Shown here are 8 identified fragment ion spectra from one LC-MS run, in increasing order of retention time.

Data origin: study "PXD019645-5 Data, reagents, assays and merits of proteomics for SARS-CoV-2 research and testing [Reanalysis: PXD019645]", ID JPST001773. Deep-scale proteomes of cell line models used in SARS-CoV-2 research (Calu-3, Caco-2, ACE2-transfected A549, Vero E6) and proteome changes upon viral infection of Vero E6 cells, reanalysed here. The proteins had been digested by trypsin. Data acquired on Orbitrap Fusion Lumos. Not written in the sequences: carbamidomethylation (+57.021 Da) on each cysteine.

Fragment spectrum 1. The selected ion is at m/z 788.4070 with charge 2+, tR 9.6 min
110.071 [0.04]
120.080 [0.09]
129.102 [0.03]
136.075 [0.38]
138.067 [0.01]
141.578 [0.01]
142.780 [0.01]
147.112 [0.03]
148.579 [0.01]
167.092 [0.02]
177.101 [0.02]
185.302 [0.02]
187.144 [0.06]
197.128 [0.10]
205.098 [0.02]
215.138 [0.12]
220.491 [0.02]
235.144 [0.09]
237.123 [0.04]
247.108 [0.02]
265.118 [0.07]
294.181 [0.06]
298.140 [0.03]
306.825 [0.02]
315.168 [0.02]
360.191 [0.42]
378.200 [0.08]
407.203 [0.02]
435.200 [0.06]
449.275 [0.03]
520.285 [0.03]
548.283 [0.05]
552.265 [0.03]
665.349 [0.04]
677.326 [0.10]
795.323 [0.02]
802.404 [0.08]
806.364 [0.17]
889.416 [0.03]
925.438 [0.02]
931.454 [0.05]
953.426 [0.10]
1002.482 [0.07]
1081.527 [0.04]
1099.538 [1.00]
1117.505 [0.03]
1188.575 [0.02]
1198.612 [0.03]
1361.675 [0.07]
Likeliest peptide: ITYVPAEHLEEFK, 99%
Modified residues: none
Elemental formula: C74H110N16O22
Precursor error: +0.9 ppm
Matched intensity: 81%
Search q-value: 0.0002
Measured neutral mass: 1574.799 Da
Ion assignments: imm. H = 110.071 | imm. F = 120.080 | y1-H2O = 129.102 | imm. Y = 136.075 | y1 = 147.112 | a2 = 187.144 | b2-H2O = 197.128 | b2 = 215.138 | internal TY-CO = 237.123 | internal TY-H2O = 247.108 | internal TY = 265.118 | y2 = 294.181 | internal PAE = 298.140 | b3-H2O = 360.191 | b3 = 378.200 | internal PAEH = 435.200 | internal PAEHL = 548.283 | y4 = 552.265 | y5 = 665.349 | internal PAEHLE = 677.326 | y6 = 802.404 | y7 = 931.454 | y8 = 1002.482 | y9-H2O = 1081.527 | y9 = 1099.538 | y10 = 1198.612 | y11 = 1361.675

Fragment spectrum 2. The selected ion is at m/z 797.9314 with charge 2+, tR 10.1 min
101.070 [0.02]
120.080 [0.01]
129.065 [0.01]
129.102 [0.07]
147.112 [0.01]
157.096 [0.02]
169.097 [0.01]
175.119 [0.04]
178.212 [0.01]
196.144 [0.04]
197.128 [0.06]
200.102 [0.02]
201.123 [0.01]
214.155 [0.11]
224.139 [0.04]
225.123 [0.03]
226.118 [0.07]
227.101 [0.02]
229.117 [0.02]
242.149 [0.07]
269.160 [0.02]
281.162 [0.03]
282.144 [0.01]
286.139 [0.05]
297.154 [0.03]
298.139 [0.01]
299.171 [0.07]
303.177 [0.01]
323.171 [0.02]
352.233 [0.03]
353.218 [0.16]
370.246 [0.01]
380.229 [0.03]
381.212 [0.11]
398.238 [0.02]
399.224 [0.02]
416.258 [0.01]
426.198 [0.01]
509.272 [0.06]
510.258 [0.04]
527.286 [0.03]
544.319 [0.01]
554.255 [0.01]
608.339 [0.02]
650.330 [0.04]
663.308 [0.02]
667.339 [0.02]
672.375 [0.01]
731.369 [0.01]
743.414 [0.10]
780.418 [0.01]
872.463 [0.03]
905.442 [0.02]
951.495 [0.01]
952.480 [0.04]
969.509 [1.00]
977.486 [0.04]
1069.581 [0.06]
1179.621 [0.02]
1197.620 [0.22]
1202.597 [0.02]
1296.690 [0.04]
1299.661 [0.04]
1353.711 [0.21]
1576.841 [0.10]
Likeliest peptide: QLGVEVPEAQQLQR, 99%
Modified residues: none
Elemental formula: C68H115N21O23
Precursor error: +0.5 ppm
Matched intensity: 78%
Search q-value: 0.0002
Measured neutral mass: 1593.848 Da
Ion assignments: a1 = 101.070 | internal GV-CO = 129.102 | internal GV = 157.096 | y1 = 175.119 | internal VP = 197.128 | internal AQ = 200.102 | internal VE-CO = 201.123 | a2 = 214.155 | b2-H2O = 224.139 | b2-NH3 = 225.123 | internal PE = 227.101 | internal VE = 229.117 | b2 = 242.149 | b3-H2O = 281.162 | b3-NH3 = 282.144 | internal GVE = 286.139 | internal PEA = 298.139 | b3 = 299.171 | y2 = 303.177 | a4 = 370.246 | b4-H2O = 380.229 | b4-NH3 = 381.212 | b4 = 398.238 | internal LGVE = 399.224 | y3 = 416.258 | internal PEAQ = 426.198 | b5-H2O = 509.272 | b5-NH3 = 510.258 | b5 = 527.286 | y4 = 544.319 | internal PEAQQ = 554.255 | b6-H2O = 608.339 | internal PEAQQL = 667.339 | y5 = 672.375 | y6 = 743.414 | y7 = 872.463 | y8-H2O = 951.495 | y8-NH3 = 952.480 | y8 = 969.509 | y10 = 1197.620 | y11 = 1296.690 | y12 = 1353.711

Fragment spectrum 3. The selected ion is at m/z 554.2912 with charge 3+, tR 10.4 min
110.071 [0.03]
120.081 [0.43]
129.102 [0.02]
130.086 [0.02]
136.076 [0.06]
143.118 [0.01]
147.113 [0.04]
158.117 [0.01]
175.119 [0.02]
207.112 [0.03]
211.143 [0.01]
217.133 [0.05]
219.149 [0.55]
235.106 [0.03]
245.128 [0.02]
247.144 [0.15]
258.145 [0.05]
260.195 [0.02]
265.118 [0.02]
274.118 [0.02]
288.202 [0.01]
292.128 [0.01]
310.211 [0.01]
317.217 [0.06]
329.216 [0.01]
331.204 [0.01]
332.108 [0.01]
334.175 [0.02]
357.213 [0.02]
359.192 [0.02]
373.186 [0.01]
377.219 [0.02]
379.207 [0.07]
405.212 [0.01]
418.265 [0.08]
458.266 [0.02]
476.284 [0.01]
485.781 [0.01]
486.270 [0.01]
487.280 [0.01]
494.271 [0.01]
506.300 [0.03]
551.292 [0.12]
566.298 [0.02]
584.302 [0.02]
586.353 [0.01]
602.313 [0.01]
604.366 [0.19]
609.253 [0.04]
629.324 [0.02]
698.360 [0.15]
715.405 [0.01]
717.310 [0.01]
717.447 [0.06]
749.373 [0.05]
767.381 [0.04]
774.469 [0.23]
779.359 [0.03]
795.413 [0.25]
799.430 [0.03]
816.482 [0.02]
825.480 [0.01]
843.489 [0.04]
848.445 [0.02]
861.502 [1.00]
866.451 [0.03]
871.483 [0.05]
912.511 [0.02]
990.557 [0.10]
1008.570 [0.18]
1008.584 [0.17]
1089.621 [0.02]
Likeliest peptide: IQHPFGSVPFGYGVR, 99%
Modified residues: none
Elemental formula: C79H113N21O19
Precursor error: -0.2 ppm
Matched intensity: 27%
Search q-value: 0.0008
Measured neutral mass: 1659.852 Da
Ion assignments: imm. H = 110.071 | imm. F = 120.081 | imm. Y = 136.076 | y1 = 175.119 | internal FGS-H2O = 274.118 | internal FGS = 292.128 | y3 = 331.204 | b3 = 379.207 | y4 = 494.271 | y5 = 551.292 | b11 2+ = 584.302 | y6 = 698.360 | b7-H2O = 749.373 | b7 = 767.381 | y7 = 795.413 | b8-H2O = 848.445 | b8 = 866.451

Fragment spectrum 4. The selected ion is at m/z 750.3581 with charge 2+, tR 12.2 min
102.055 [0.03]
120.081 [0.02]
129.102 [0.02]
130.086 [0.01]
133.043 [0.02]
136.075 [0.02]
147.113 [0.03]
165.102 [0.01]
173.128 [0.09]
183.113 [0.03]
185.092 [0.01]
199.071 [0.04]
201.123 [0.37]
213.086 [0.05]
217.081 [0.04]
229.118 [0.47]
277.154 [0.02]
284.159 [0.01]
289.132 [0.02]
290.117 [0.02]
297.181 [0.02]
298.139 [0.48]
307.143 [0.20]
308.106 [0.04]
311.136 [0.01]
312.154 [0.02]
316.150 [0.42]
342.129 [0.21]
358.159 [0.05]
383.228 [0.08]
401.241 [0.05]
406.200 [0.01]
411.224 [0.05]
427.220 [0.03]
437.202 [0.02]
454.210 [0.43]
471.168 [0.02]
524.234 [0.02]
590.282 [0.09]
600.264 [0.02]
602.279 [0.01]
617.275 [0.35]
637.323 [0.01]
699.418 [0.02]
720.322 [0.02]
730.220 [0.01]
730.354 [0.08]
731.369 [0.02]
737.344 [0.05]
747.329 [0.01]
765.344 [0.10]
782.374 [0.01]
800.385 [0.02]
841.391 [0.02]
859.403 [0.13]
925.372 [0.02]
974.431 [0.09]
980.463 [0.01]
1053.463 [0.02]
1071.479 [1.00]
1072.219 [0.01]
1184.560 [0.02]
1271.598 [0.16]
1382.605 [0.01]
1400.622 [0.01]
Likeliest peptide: VESLPDELYFCK, 99%
Modified residues: only the fixed ones
Elemental formula: C68H102N14O22S
Precursor error: +0.2 ppm
Matched intensity: 88%
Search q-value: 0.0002
Measured neutral mass: 1498.702 Da
Ion assignments: imm. E = 102.055 | imm. F = 120.081 | y1-H2O = 129.102 | y1-NH3 = 130.086 | imm. C(cam) = 133.043 | imm. Y = 136.075 | y1 = 147.113 | internal PD-CO = 185.092 | internal ES-H2O = 199.071 | a2 = 201.123 | internal PD = 213.086 | internal ES = 217.081 | b2 = 229.118 | internal LY = 277.154 | y2-H2O = 289.132 | y2-NH3 = 290.117 | b3-H2O = 298.139 | y2 = 307.143 | internal FC = 308.106 | internal YF = 311.136 | b3 = 316.150 | internal PDE = 342.129 | internal DEL = 358.159 | b4-H2O = 411.224 | internal ESLP = 427.220 | y3 = 454.210 | internal YFC = 471.168 | y4 = 617.275 | y5 = 730.354 | internal PDELYF = 765.344 | y6-H2O = 841.391 | y6 = 859.403 | y7 = 974.431 | y8-H2O = 1053.463 | y8 = 1071.479 | y9 = 1184.560 | y10 = 1271.598 | y11 = 1400.622

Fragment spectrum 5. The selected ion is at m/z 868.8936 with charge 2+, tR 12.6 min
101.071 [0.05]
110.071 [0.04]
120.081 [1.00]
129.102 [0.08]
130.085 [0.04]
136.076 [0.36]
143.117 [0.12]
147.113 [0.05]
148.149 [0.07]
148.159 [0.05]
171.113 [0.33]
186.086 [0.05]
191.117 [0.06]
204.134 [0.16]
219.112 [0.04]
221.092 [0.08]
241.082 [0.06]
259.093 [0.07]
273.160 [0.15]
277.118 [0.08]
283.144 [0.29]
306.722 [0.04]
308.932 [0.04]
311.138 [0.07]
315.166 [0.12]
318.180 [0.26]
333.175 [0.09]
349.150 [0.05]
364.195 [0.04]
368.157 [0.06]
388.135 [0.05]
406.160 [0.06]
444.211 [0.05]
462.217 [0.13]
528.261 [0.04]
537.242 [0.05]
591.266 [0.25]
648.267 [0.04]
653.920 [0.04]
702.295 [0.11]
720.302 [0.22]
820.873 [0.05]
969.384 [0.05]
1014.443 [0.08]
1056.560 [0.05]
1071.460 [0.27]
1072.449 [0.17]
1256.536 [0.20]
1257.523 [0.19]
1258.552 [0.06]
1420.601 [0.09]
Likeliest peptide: VAFYGQGFFEEEEGK, 99%
Modified residues: none
Elemental formula: C81H109N17O26
Precursor error: -0.2 ppm
Matched intensity: 81%
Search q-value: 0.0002
Measured neutral mass: 1735.773 Da
Ion assignments: imm. Q = 101.071 | imm. F = 120.081 | y1-H2O = 129.102 | y1-NH3 = 130.085 | imm. Y = 136.076 | a2 = 143.117 | y1 = 147.113 | b2 = 171.113 | internal GQ = 186.086 | internal AF-CO = 191.117 | y2 = 204.134 | internal AF = 219.112 | internal YG = 221.092 | internal EE-H2O = 241.082 | internal EE = 259.093 | internal FE = 277.118 | internal FY-CO = 283.144 | internal FY = 311.138 | y3-H2O = 315.166 | b3 = 318.180 | y3 = 333.175 | internal YGQ = 349.150 | internal FYG = 368.157 | internal EEE = 388.135 | internal FEE = 406.160 | y4-H2O = 444.211 | y4 = 462.217 | y5 = 591.266 | y6-H2O = 702.295 | y6 = 720.302 | y8 = 1014.443 | y9 = 1071.460 | y11 = 1256.536 | b11-NH3 = 1258.552

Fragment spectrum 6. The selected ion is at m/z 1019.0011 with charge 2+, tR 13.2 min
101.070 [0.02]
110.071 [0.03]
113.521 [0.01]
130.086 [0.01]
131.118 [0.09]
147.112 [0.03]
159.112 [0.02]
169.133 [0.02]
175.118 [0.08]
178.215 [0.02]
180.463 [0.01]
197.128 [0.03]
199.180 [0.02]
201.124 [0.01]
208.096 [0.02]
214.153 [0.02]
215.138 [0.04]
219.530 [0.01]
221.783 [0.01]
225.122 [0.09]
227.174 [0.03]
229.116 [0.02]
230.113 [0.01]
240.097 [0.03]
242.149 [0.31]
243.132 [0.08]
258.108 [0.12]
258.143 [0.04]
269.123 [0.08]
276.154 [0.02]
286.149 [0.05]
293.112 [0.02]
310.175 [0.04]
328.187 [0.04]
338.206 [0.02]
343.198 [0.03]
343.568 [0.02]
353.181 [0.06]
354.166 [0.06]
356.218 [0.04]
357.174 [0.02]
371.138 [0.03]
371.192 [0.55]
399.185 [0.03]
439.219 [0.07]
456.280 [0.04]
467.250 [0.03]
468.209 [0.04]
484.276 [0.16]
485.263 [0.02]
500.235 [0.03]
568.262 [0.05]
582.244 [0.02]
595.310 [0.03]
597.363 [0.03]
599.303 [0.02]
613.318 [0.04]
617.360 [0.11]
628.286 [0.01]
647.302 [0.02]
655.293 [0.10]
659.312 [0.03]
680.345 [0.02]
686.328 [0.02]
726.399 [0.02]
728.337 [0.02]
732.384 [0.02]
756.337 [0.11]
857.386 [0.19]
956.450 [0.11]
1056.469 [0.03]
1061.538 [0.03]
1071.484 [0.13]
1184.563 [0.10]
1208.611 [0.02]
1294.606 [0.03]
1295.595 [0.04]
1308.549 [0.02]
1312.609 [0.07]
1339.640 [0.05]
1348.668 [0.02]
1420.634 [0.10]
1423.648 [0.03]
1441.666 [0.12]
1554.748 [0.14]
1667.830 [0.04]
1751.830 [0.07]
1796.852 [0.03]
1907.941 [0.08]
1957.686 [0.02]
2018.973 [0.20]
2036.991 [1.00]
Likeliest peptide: ERPVSEMFSLEDSIIER, 90%
Modified residues: none
Elemental formula: C87H141N23O31S
Precursor error: -0.4 ppm
Matched intensity: 28%
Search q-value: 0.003
Measured neutral mass: 2035.988 Da
Ion assignments: y1 = 175.118 | b2-NH3 = 269.123 | b2 = 286.149 | y5 = 617.360 | y6 = 732.384 | y9 = 1061.538 | y10 = 1208.611 | y11 = 1339.640 | b12 = 1420.634 | y15 = 1751.830 | y16 = 1907.941 | p = 2036.991

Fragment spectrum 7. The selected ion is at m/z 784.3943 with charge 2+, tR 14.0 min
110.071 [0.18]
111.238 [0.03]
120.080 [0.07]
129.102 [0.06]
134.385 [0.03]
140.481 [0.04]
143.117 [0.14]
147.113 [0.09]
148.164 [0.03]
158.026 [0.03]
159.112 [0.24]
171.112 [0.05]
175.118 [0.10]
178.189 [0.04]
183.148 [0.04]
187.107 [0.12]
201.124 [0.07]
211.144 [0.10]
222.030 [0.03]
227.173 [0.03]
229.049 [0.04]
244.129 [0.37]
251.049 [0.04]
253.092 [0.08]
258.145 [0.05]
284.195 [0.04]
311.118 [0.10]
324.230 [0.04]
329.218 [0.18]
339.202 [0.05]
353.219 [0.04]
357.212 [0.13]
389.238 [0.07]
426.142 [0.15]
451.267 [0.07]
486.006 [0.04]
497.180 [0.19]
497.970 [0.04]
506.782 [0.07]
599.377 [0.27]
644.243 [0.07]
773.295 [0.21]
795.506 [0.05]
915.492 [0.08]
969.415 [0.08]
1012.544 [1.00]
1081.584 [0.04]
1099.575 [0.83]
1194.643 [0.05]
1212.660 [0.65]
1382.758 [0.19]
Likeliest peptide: [Acetyl]-MHDAFEPVPILEK, 99%
Modified residues: acetylation on the N-terminus
Elemental formula: C72H110N16O21S
Precursor error: -0.7 ppm
Matched intensity: 25%
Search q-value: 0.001
Measured neutral mass: 1566.774 Da
Ion assignments: imm. H = 110.071 | imm. F = 120.080 | y1-H2O = 129.102 | y1 = 147.113 | y2-H2O = 258.145 | b2 = 311.118 | internal PIL = 324.230 | y3 = 389.238 | b3 = 426.142 | b4 = 497.180 | y5 = 599.377 | b5 = 644.243 | b6 = 773.295 | y7 = 795.506 | b8 = 969.415
Looks chimeric with: SVGILSPSYTLLYR (2+), giving y1 = 175.118 | b2 = 187.107 | b3 = 244.129 | b4 = 357.212 | y3 = 451.267 | y7 = 915.492 | y8 = 1012.544 | y9 = 1099.575 | y10 = 1212.660

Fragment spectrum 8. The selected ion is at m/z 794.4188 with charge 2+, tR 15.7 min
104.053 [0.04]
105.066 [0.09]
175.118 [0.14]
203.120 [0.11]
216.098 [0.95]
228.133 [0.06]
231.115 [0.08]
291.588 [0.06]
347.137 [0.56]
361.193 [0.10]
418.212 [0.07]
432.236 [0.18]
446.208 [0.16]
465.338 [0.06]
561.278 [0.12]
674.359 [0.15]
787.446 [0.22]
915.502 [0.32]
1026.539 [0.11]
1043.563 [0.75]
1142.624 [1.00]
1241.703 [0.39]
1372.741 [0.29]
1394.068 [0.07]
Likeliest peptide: SQMVVQQLLEAWR, 99%
Modified residues: none
Elemental formula: C70H114N20O20S
Precursor error: -0.5 ppm
Matched intensity: 95%
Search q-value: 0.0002
Measured neutral mass: 1586.823 Da
Ion assignments: imm. M = 104.053 | y1 = 175.118 | internal MV-CO = 203.120 | b2 = 216.098 | internal VQ = 228.133 | internal MV = 231.115 | b3 = 347.137 | y2 = 361.193 | a4 = 418.212 | y3 = 432.236 | b4 = 446.208 | y4 = 561.278 | y5 = 674.359 | y6 = 787.446 | y7 = 915.502 | y8-NH3 = 1026.539 | y8 = 1043.563 | y9 = 1142.624 | y10 = 1241.703 | y11 = 1372.741